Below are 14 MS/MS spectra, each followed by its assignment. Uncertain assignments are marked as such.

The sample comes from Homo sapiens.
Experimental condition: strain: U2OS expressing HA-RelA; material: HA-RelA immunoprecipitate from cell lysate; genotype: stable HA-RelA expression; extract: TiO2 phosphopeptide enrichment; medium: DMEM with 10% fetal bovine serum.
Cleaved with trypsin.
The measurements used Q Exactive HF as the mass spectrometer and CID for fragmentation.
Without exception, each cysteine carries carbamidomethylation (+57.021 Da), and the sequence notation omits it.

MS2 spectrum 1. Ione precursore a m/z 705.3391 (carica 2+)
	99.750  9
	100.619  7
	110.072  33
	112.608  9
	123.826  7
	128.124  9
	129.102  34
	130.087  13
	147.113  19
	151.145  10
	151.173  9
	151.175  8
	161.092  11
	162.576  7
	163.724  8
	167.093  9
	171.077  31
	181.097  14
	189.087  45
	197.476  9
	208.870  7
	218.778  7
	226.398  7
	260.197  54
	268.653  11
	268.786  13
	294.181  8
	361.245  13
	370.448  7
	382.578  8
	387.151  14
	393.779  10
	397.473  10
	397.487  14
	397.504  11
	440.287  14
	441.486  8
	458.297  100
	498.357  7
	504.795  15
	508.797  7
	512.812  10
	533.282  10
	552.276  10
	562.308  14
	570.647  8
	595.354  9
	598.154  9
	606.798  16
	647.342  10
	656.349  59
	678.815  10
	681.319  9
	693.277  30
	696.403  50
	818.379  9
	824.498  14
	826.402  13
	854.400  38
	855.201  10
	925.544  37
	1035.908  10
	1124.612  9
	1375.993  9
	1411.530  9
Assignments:
147.11	y1 +K
260.20	y2 +I
361.25	y3 +T
458.30	y4 +P
595.35	y5 +H
696.40	y6 +T
824.50	y7 +K
925.54	y8 +T
189.09	b2 +ST
129.10	y1-H2O
130.09	y1-NH3
440.29	y4-H2O
504.80	y9-H3PO4^2
562.31	y10-H3PO4^2
171.08	b2-H2O
387.15	b4-H3PO4
854.40	b8-H3PO4
161.09	a2
656.35	precursor-H3PO4^2
110.07	imm(H)
Assignment: STDT[Phospho]TKTHPTIK
ID confidence: 0.98
Cleavages seen: 9 of 11
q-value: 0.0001

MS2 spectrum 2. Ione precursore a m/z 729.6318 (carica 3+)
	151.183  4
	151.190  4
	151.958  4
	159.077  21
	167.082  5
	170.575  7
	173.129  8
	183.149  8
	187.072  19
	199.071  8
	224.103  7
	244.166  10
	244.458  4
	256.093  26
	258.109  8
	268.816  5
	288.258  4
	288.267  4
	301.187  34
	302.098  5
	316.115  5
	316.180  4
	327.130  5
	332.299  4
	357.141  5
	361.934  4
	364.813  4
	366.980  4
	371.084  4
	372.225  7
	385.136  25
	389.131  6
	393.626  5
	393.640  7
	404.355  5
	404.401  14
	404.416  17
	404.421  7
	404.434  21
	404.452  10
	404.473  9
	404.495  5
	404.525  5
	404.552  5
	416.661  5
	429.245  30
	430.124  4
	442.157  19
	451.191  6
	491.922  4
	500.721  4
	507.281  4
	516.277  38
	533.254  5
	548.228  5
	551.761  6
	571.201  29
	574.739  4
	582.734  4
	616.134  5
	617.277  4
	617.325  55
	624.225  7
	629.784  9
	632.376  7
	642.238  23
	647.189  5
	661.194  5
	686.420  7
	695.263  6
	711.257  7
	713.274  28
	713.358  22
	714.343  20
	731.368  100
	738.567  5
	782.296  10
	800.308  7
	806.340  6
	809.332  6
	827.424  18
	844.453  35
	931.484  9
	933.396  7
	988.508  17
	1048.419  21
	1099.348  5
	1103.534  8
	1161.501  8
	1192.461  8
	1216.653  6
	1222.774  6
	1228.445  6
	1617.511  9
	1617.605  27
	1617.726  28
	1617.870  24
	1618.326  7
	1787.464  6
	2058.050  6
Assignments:
244.17	y2 +PK
301.19	y3 +G
372.23	y4 +A
429.25	y5 +G
516.28	y6 +S
617.33	y7 +T
731.37	y8 +N
844.45	y9 +L
931.48	y10 +S
988.51	y11 +G
1103.53	y12 +D
713.36	y8-H2O
714.34	y8-NH3
827.42	y9-NH3
199.07	b2-H3PO4
256.09	b3-H3PO4
385.14	b4-H3PO4
442.16	b5-H3PO4
571.20	b6-H3PO4
642.24	b7-H3PO4
713.27	b8-H3PO4
800.31	b9-H3PO4
159.08	internal AS
187.07	internal EG
258.11	internal GEA
302.10	internal ADD
316.12	internal EGE
389.13	internal SADD
Assignment: S[Phospho]EGEGEAASADDGSLNTSGAGPK
ID confidence: 0.99
Cleavages seen: 11 of 22
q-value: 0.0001

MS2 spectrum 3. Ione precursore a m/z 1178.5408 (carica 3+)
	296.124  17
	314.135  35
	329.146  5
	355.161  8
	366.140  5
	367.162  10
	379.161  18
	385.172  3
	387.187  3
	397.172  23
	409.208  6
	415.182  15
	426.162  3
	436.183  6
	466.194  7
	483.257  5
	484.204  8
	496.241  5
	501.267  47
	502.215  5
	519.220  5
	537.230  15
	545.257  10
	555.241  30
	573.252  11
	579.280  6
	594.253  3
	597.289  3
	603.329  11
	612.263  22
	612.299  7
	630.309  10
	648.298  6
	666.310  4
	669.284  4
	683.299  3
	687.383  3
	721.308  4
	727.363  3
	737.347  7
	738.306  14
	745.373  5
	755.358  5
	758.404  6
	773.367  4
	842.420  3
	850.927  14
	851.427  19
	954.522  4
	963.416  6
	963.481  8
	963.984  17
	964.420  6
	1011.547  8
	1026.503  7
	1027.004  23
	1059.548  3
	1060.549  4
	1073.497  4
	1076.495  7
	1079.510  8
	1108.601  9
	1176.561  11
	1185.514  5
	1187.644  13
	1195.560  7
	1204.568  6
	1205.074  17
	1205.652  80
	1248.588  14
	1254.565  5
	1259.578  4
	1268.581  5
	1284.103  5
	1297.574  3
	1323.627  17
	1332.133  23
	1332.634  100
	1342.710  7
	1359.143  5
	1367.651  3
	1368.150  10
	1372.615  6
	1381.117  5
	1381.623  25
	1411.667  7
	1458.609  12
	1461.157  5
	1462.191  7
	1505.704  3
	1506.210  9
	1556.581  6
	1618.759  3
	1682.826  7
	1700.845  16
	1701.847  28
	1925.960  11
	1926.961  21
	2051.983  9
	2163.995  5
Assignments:
501.27	y4
630.31	y5 +E
758.40	y6 +K
954.52	y8 +PV
1011.55	y9 +G
1108.60	y10 +P
1205.65	y11 +P
603.33	y11^2
1342.71	y12 +H
1700.85	y15 +PCT
850.93	y15^2
1925.96	y17 +PQ
963.48	y17^2
1381.12	y26^2
773.37	b8
387.19	y3-NH3
483.26	y4-H2O
612.30	y5-H2O
1187.64	y11-H2O
1682.83	y15-H2O
2051.98	y19-H3PO4
1026.50	y19-H3PO4^2
1204.57	y23-H3PO4^2
1332.13	y26-H3PO4^2
1372.62	y26-NH3^2
1367.65	y27-H3PO4^2
409.21	b4-H2O
496.24	b5-H2O
597.29	b6-H2O
755.36	b8-H2O
745.37	a8
296.12	internal PES-H2O
314.14	internal PES
329.15	internal SGPS
355.16	internal EPQ
415.18	internal PEST
484.20	internal EPQE
502.22	internal PESTS
573.25	internal PESTSA
721.31	internal PQPCTH
851.43	y15^2 M+1
963.98	y17^2 M+1
1205.07	y23-H3PO4^2 M+1
1701.85	y15 M+1
1926.96	y17 M+1
Assignment: SLPESTSAPASGPSDGS[Phospho]PQPCTHPPGPVKEPQEK
ID confidence: 0.90
Cleavages seen: 11 of 33

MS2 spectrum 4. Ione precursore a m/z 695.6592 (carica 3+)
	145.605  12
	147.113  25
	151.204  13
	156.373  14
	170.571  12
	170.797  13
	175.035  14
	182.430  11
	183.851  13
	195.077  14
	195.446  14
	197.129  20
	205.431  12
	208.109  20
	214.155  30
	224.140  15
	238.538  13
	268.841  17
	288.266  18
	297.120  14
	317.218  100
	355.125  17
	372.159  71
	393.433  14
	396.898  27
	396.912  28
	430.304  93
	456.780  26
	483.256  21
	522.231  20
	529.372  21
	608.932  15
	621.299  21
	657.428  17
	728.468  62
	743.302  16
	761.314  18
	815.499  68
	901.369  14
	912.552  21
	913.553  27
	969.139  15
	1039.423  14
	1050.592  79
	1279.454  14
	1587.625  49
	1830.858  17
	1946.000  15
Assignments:
147.11	y1 +K
317.22	y3 +GL
430.30	y4 +I
529.37	y5 +V
657.43	y6 +Q
728.47	y7 +A
815.50	y8 +S
912.55	y9 +P
456.78	y9^2
761.31	b6
224.14	b2-H2O
372.16	b3-NH3
743.30	b6-H2O
901.37	b8-H2O
214.16	a2
483.26	internal PSAQV
Assignment: QLM[Oxidation]EQDASSS[Phospho]PSAQVIGLK
ID confidence: 0.45
Other candidates: QLM[Oxidation]EQDAS[Phospho]SSPSAQVIGLK (confidence 0.30); QLM[Oxidation]EQDASS[Phospho]SPSAQVIGLK (confidence 0.25)
Localization is not certain.

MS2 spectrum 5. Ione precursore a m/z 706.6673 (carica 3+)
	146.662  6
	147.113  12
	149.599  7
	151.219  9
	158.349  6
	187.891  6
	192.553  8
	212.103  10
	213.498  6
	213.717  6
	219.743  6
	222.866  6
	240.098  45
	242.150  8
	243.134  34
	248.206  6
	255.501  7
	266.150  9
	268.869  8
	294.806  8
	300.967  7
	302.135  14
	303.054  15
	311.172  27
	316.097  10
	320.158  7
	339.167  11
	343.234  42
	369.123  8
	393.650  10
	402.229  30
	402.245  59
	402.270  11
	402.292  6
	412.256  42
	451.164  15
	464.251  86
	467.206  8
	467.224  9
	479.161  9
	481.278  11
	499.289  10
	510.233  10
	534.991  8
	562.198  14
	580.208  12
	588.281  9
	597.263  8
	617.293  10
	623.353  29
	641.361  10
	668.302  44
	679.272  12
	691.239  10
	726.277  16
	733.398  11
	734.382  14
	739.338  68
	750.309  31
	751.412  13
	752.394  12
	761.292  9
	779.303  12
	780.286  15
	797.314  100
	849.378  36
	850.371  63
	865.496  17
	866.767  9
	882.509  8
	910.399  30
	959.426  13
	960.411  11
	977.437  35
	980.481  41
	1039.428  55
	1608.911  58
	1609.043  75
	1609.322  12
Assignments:
147.11	y1 +K
343.23	y3 +PV
510.23	y4 +S[Phospho]
597.26	y5 +S
668.30	y6 +A
739.34	y7 +A
980.48	y9 +IQ
726.28	b6
797.31	b7 +A
910.40	b8 +I
412.26	y4-H3PO4
499.29	y5-H3PO4
641.36	y7-H3PO4
850.37	y8-NH3
882.51	y9-H3PO4
212.10	b2-CH4SO
316.10	b3-NH3
479.16	b4-NH3
580.21	b5-NH3
779.30	b7-H2O
780.29	b7-NH3
242.15	internal IQ
243.13	internal IE
302.14	internal TEA
Assignment: QM[Oxidation]GYTEAIEVIQAASS[Phospho]PVK
ID confidence: 0.99
Cleavages seen: 10 of 18
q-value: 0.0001

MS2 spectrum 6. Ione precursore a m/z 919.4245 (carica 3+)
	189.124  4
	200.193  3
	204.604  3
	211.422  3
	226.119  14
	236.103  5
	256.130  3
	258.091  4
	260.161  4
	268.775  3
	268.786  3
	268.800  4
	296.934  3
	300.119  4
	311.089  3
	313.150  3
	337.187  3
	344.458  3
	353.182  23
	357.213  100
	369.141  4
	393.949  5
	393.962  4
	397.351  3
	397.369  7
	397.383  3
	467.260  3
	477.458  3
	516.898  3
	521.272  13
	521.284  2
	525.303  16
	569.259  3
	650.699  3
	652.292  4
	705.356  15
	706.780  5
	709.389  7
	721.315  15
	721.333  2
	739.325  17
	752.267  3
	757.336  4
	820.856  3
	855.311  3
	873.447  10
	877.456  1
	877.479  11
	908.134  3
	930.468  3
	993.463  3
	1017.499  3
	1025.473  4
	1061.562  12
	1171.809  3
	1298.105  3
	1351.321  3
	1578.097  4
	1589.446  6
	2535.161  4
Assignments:
189.12	y2 +GL
260.16	y3 +A
357.21	y4 +P
525.30	y6 +PA
709.39	y8 +PS
877.48	y10 +PA
1061.56	y12 +PS
757.34	b8-H2O
226.12	internal PAG
256.13	internal APS
300.12	internal PSD
337.19	internal PAPA
353.18	internal PAPS
521.27	internal PAPSPA
Assignment: STSPSDSLPCSLAGS[Phospho]PAPSPAPSPAPAGL
ID confidence: 0.50
Other candidates: STSPSDS[Phospho]LPCSLAGSPAPSPAPSPAPAGL (confidence 0.15); STS[Phospho]PSDSLPCSLAGSPAPSPAPSPAPAGL (confidence 0.10); STSPS[Phospho]DSLPCSLAGSPAPSPAPSPAPAGL (confidence 0.05)
Localization is not certain.

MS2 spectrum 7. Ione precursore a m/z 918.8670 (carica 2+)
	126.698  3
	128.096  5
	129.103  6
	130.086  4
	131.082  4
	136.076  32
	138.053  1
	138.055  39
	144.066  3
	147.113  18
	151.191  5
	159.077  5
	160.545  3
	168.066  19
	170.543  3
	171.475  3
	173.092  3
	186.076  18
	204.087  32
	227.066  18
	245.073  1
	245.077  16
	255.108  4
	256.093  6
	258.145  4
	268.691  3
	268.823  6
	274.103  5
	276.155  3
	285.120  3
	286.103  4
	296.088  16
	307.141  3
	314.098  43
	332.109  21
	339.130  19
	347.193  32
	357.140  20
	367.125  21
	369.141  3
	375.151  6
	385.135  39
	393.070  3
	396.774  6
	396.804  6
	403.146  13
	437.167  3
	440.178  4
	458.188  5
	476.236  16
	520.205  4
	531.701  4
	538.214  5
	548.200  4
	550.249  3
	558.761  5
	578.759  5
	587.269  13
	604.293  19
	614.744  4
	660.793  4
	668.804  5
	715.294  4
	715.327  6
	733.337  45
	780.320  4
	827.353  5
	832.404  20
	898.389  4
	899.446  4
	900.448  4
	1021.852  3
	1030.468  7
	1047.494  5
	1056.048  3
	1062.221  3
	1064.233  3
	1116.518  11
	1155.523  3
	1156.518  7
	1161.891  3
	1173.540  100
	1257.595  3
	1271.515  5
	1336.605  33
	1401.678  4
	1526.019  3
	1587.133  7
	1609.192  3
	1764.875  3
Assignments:
147.11	y1 +K
276.16	y2 +E
347.19	y3 +A
476.24	y4 +E
604.29	y5 +Q
733.34	y6 +E
832.40	y7 +V
1047.49	y9 +QS
1271.52	y11 +GS[Phospho]
245.08	b2 +ED
332.11	b3 +S
403.15	b4 +A
129.10	y1-H2O
130.09	y1-NH3
258.15	y2-H2O
587.27	y5-NH3
715.33	y6-H2O
1030.47	y9-NH3
1116.52	y10-H3PO4
558.76	y10-H3PO4^2
1173.54	y11-H3PO4
1336.61	y12-H3PO4
668.80	y12-H3PO4^2
227.07	b2-H2O
314.10	b3-H2O
385.14	b4-H2O
548.20	b5-H2O
375.15	a4
131.08	internal SA-CO
159.08	internal SA
256.09	internal DSA-H2O
274.10	internal DSA
437.17	internal DSAY
458.19	internal EQEA
136.08	imm(Y)
Assignment: EDSAYGS[Phospho]QSVEQEAEK
ID confidence: 0.99
Cleavages seen: 12 of 15
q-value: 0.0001

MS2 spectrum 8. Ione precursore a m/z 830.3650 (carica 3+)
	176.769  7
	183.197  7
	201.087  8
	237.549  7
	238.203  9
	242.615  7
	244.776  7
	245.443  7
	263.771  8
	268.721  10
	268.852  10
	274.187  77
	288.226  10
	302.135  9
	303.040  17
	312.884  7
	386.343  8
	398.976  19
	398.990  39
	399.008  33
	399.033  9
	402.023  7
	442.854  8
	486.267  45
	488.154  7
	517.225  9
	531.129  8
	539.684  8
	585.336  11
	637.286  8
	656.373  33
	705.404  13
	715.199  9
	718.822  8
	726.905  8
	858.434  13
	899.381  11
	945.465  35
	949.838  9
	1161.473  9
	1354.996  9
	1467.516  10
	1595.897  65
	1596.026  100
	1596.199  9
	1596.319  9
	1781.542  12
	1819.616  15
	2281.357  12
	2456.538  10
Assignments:
274.19	y2 +VR
486.27	y4 +PD
585.34	y5 +V
656.37	y6 +A
858.43	y8 +SD
945.47	y9 +S
517.23	b6
899.38	b10-H3PO4
302.14	internal TAE
Assignment: GSSDAVS[Phospho]PDTFTAEVSSDAVPDVR
ID confidence: 0.80
Other candidates: GSSDAVSPDTFT[Phospho]AEVSSDAVPDVR (confidence 0.05)
Localization is not certain.

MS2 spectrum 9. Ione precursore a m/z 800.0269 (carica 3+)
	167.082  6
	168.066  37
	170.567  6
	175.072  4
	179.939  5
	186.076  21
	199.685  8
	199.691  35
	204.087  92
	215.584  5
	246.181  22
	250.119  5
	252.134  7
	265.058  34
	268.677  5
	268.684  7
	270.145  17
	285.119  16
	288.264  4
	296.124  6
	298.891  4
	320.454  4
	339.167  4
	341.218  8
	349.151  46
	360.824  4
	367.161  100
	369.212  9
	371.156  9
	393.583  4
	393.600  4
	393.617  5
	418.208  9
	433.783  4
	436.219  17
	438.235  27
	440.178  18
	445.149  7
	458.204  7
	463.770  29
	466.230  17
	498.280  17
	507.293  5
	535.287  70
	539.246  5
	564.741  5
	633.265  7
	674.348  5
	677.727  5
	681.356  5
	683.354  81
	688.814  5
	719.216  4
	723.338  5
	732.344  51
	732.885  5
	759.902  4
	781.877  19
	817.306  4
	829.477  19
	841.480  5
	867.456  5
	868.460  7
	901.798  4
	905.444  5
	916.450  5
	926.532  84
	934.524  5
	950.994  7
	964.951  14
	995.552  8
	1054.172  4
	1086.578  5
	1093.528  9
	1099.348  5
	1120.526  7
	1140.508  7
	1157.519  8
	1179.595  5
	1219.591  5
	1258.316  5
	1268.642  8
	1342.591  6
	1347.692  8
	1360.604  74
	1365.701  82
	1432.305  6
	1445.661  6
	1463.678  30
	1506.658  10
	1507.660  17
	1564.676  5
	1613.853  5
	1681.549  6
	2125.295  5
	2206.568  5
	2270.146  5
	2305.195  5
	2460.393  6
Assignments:
246.18	y2 +VK
829.48	y7
926.53	y8 +P
463.77	y8^2
1093.53	y9 +S[Phospho]
1463.68	y13
732.34	y13^2
781.88	y14^2 +V
916.45	y17^2 +PTA
175.07	b2 +SS
995.55	y9-H3PO4
498.28	y9-H3PO4^2
1268.64	y12-H3PO4
1365.70	y13-H3PO4
1445.66	y13-H2O
683.35	y13-H3PO4^2
723.34	y13-H2O^2
732.89	y14-H3PO4^2
867.46	y17-H3PO4^2
285.12	b3-H2O
252.13	internal PTA-H2O
270.15	internal PTA
369.21	internal PTAV
371.16	internal PASD
633.27	internal PS[Phospho]PTAV
681.36	internal PPTKQE
Assignment: SSQPS[Phospho]PTAVPASDS[Phospho]PPTKQEVK
ID confidence: 0.85
Cleavages seen: 8 of 21
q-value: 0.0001

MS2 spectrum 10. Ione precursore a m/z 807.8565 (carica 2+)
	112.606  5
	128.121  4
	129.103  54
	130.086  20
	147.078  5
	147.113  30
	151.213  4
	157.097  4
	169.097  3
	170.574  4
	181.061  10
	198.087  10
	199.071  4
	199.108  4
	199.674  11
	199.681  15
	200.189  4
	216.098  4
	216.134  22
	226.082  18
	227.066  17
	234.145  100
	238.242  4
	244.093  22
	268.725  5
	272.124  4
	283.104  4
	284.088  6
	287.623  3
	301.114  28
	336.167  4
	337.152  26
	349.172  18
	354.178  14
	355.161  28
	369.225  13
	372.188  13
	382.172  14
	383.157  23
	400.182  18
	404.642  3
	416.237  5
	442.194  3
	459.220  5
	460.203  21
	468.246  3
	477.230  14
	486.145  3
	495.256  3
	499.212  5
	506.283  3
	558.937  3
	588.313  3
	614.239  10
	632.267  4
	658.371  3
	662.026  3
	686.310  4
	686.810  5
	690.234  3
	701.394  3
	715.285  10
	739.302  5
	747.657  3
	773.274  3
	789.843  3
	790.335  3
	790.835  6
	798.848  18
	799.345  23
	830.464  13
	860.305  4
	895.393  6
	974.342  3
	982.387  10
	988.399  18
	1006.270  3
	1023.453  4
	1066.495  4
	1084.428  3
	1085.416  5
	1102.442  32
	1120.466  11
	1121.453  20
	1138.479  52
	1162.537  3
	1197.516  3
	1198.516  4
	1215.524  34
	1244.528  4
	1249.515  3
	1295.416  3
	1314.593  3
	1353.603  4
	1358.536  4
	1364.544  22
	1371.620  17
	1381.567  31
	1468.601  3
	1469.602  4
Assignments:
147.11	y1 +K
234.15	y2 +S
349.17	y3 +D
477.23	y4 +Q
1023.45	b9
1138.48	b10 +D
1381.57	b12 +QD
1468.60	b13 +S
129.10	y1-H2O
130.09	y1-NH3
216.13	y2-H2O
459.22	y4-H2O
460.20	y4-NH3
1120.47	b10-H2O
1121.45	b10-NH3
1249.52	b11-NH3
1364.54	b12-NH3
798.85	precursor-H2O^2
799.35	precursor-NH3^2
272.12	internal DGV
1469.60	b13 M+1
Assignment: RDGVLDS[Phospho]VTDQDSK
ID confidence: 0.75
Other candidates: RDGVLDSVT[Phospho]DQDSK (confidence 0.15)
Localization is not certain.

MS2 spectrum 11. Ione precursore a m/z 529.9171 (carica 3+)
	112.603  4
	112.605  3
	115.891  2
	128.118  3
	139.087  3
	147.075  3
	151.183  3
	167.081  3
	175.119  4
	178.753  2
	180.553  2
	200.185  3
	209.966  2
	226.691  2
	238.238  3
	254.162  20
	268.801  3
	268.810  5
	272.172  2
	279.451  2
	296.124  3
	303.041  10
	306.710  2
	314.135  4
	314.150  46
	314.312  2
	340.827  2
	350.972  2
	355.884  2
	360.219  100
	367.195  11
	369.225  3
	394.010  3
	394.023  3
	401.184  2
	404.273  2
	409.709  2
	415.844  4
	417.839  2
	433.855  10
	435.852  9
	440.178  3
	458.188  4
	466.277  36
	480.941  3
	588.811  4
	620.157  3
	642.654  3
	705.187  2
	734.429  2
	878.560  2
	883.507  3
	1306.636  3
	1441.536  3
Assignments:
175.12	y1 +R
272.17	y2 +P
369.23	y3 +P
466.28	y4 +P
360.22	y6^2 +PR
588.81	y11^2
254.16	y2-H2O
167.08	b2-H3PO4
314.15	b3-H3PO4
401.18	b4-H3PO4
296.12	internal PTD-H2O
314.14	internal PTD
Assignment: S[Phospho]PFSGPTDPRPPPR
ID confidence: 0.99
Cleavages seen: 6 of 13
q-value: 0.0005

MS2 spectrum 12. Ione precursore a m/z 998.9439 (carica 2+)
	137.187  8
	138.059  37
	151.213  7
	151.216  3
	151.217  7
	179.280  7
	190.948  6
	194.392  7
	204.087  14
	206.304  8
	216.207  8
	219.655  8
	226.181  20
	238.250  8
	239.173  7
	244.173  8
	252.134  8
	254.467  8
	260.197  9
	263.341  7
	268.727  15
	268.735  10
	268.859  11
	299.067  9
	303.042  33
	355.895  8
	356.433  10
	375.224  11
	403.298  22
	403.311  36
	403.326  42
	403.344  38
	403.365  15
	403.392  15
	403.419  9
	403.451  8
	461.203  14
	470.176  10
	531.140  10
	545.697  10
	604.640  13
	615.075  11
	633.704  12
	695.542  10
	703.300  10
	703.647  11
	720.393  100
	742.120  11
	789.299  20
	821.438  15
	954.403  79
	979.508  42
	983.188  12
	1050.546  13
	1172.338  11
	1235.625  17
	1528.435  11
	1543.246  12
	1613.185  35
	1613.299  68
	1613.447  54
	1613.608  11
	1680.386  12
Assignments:
260.20	y2 +IK
375.22	y3 +D
720.39	y6 +PFT
821.44	y7 +T
979.51	y9 +SA
1050.55	y10 +A
1235.63	y12 +GQ
Assignment: LSSFS[Phospho]CGQASATPFTDIK
ID confidence: 0.55
Other candidates: LSS[Phospho]FSCGQASATPFTDIK (confidence 0.20); LS[Phospho]SFSCGQASATPFTDIK (confidence 0.15)
Localization is not certain.

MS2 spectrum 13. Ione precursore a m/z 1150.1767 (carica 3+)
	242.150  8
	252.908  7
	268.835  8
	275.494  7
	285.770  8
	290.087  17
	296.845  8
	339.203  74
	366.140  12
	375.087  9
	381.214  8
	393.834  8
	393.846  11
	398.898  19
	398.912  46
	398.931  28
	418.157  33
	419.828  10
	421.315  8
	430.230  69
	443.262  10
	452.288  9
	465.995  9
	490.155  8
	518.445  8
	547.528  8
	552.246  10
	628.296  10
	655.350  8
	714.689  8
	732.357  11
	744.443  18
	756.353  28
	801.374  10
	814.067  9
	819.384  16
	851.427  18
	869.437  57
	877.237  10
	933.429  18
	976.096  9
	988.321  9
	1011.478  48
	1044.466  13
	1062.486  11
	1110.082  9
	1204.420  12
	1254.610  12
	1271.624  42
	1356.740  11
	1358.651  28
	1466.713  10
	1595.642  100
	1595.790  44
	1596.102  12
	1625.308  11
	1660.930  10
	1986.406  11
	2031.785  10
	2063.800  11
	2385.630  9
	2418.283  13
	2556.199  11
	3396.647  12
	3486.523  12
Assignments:
430.23	y4
732.36	y7 +QSS
819.38	y8 +S
933.43	y9 +N
1271.62	y12 +PLQ
1358.65	y13 +S
418.16	b4
628.30	b6 +PL
756.35	b7 +Q
869.44	b8 +I
801.37	y8-H2O
1044.47	y10-NH3
851.43	b8-H2O
339.20	internal PLQ
452.29	internal PLQI
Assignment: DSQSPLQIPQSS[Phospho]PEGDDTQSPLQNSQSSPEGK
ID confidence: 0.65
Other candidates: DSQSPLQIPQS[Phospho]SPEGDDTQSPLQNSQSSPEGK (confidence 0.20)
Localization is not certain.

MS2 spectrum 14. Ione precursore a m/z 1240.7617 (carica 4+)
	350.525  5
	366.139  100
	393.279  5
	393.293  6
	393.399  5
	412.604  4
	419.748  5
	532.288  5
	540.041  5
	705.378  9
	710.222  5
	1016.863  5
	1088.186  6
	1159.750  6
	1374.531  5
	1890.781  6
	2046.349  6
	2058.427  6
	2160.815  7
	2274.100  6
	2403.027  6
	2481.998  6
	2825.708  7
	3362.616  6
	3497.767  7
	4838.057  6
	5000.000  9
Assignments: -
Assignment: unidentified